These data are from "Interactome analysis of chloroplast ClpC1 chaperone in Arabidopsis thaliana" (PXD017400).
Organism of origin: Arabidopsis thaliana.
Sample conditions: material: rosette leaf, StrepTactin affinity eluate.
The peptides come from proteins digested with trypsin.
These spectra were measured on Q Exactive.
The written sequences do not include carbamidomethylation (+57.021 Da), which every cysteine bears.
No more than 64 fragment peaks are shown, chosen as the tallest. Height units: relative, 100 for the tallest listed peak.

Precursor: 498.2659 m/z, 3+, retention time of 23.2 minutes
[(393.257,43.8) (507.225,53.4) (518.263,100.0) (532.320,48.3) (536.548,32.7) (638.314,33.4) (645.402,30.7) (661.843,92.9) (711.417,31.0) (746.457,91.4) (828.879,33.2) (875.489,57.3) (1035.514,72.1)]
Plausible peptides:
1. GLTSVCETLTQKR (confidence 0.99)
Mods: only the fixed ones | Calculated mass: 1491.7715 Da | Explained intensity: 68% | Bonds covered: 6 of 12 | Measured neutral mass: 1491.776 Da
Ion assignments: 518.26 y(8)++, 661.84 y(11)++, 746.46 y(6), 1035.51 y(8), 875.49 y(7), 532.32 y(4), 645.40 y(5)